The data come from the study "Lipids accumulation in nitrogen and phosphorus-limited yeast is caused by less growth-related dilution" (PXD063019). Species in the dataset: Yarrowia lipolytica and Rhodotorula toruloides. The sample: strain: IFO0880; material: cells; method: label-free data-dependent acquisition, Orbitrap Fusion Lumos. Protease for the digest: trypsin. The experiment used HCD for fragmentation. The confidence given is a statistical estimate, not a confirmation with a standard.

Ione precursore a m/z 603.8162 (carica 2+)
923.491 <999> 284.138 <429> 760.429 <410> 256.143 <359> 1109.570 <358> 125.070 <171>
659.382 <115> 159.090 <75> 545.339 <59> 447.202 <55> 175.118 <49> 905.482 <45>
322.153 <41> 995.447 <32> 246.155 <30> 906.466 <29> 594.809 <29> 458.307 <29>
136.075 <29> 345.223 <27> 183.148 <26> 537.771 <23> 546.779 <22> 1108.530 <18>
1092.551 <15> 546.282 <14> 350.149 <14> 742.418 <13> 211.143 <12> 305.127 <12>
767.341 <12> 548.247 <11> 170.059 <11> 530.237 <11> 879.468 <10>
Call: PWYTNSLVAR
P(correct): 99%
Modifications: none
Calculated mass: 1205.6193 Da
Mass error: -1.2 ppm
Bonds covered: 9 of 9
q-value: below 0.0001
Cleavage: one end was not made by the enzyme
Order not shown by the fragments: none
Assignments:
* 136.075 = immonium Y
* 159.090 = immonium W
* 175.118 = y1
* 246.155 = y2
* 256.143 = a2
* 284.138 = b2
* 322.153 = internal WY-CO
* 345.223 = y3
* 350.149 = internal WY
* 447.202 = b3
* 458.307 = y4
* 530.237 = b4-H2O
* 545.339 = y5
* 546.282 = y9-H2O^2
* 546.779 = y9-NH3^2
* 548.247 = b4
* 594.809 = parent-H2O^2
* 659.382 = y6
* 742.418 = y7-H2O
* 760.429 = y7
* 905.482 = y8-H2O
* 906.466 = y8-NH3
* 923.491 = y8
* 1092.551 = y9-NH3
* 1109.570 = y9